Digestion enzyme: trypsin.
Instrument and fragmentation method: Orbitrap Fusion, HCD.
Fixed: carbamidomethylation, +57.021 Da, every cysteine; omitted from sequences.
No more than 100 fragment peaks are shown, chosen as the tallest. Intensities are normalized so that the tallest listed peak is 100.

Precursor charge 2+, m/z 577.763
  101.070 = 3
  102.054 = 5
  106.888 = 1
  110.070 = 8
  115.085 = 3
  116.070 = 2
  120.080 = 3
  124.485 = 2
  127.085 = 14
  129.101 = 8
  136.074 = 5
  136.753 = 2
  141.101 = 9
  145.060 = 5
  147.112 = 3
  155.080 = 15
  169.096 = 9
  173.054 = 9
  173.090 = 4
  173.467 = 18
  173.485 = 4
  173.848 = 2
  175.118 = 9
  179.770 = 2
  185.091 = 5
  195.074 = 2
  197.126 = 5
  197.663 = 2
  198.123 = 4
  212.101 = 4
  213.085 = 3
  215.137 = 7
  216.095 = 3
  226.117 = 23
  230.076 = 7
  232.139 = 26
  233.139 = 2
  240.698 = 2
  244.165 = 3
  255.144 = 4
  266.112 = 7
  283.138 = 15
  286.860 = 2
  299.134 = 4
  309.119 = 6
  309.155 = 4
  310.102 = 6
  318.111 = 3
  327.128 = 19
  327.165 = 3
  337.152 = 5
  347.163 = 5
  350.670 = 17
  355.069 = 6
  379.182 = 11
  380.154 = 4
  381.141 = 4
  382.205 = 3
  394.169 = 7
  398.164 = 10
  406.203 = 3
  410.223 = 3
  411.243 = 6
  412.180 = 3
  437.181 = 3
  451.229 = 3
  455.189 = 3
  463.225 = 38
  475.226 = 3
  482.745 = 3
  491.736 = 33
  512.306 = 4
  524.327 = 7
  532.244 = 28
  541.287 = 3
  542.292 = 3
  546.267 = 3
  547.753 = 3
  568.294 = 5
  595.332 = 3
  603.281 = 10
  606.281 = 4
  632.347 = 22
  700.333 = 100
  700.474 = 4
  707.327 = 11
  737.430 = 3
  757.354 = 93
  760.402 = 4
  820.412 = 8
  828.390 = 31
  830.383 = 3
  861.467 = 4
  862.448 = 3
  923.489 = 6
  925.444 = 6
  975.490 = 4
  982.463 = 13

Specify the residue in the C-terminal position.
The residue is arginine (R).

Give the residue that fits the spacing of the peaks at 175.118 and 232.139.
The residue matching the gap of 57.021 is glycine (G), residue mass 57.021.

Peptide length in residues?
Length: 11 residues.

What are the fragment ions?
175.118 is y1, 232.139 is y2, 475.226 is y4, 603.281 is y5, 700.333 is y6, 350.670 is y6++, 757.354 is y7, 379.182 is y7++, 398.164 is b4, 455.189 is b5, 380.154 is b4-H2O, 381.141 is b4-NH3, 155.080 is a2, 283.138 is a3, 101.070 is immonium Q

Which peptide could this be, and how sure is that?
[Gln->pyro-Glu]-QAQSGPQDQGR
Confidence in the match: high

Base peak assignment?
m/z 700.333: y6, the last 6 residues (PQDQGR), charge 1+.

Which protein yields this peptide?
Bucky ball (H4Q32_004128, A0ABQ8MZH7), residues 580 to 590.

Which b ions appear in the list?
b4 and b5.